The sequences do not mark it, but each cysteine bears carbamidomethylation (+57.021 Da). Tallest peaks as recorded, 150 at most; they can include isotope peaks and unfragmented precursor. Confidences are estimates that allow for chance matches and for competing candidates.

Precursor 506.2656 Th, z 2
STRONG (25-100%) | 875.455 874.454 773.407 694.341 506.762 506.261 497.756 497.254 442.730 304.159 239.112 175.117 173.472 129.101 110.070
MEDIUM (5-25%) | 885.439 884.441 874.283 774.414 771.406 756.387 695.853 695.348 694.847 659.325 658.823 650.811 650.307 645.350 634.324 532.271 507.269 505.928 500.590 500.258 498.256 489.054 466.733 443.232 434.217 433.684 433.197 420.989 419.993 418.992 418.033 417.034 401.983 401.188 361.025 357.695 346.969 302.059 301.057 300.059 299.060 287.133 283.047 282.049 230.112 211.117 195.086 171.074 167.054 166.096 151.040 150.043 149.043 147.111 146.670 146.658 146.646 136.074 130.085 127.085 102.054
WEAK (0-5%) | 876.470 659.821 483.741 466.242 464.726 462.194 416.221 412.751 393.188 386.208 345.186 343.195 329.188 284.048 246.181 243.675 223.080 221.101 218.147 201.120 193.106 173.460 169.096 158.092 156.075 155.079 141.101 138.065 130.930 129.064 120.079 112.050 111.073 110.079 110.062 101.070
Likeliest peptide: HTQLVEER
Posterior probability: 0.99
Competing matches: n/a
Elemental formula: C42H70N14O15 | Calculated monoisotopic mass: 1010.5145 Da | Intensity explained: 47% | Cleavages seen: 7 of 7 | Protein match: Myosin-11-like isoform X1 (ROHU_015601, A0A498NNZ3) | Location: 758-765
Matched peaks: 101.070 is immonium Q | 102.054 is immonium E | 110.070 is immonium H | 111.073 is immonium H M+1 | 158.092 is y(1)-NH3 | 175.117 is y(1) | 211.117 is a(2) | 221.101 is b(2)-H2O | 239.112 is b(2) | 287.133 is y(2)-NH3 | 304.159 is y(2) | 343.195 is internal TQL | 433.197 is y(3) | 497.254 is precursor-H2O++ | 497.756 is precursor-H2O++ M+1 | 498.256 is precursor-H2O++ M+2 | 506.261 is precursor++ | 506.762 is precursor++ M+1 | 507.269 is precursor++ M+2 | 532.271 is y(4) | 645.350 is y(5) | 756.387 is y(6)-NH3 | 773.407 is y(6) | 774.414 is y(6) M+1 | 874.454 is y(7) | 875.455 is y(7) M+1

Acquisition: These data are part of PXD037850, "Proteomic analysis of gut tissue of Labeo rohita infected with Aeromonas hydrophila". organism=Labeo rohita. Sample conditions: material: intestine tissue; treatment: vehicle (PBS injection); time: 48 hours post infection. Protease: trypsin. How were the spectra acquired? On Orbitrap Fusion, using HCD.